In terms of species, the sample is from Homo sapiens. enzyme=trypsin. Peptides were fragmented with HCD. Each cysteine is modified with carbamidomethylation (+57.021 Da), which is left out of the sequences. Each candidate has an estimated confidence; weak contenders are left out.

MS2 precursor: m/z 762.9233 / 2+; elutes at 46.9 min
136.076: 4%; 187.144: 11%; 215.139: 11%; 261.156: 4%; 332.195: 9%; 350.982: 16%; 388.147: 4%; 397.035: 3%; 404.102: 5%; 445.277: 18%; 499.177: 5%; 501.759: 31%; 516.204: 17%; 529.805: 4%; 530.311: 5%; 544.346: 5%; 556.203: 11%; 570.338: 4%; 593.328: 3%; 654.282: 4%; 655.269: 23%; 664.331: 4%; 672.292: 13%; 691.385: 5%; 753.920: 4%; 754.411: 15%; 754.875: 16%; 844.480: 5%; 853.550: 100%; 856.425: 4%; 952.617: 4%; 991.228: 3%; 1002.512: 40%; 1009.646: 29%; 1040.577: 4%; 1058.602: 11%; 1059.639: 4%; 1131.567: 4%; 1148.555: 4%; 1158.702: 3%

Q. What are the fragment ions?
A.
y2 +NK: 261.156
y3 +A: 332.195
y4 +L: 445.277
y5 +V: 544.346
y8 +PVL: 853.550
y9 +V: 952.617
y10 +G: 1009.646
b4: 388.147
b5 +Q: 516.204
b7 +GV: 672.292
b5-NH3: 499.177
b6-NH3: 556.203
b7-H2O: 654.282
b7-NH3: 655.269
precursor-H2O 2+: 753.920
precursor-NH3 2+: 754.411

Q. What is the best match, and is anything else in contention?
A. ASDNQGVPVLVLANK (prob. 99%)

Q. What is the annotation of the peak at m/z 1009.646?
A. For m/z 1009.646, the assignment is y10: the last 10 residues (GVPVLVLANK), charge 1+.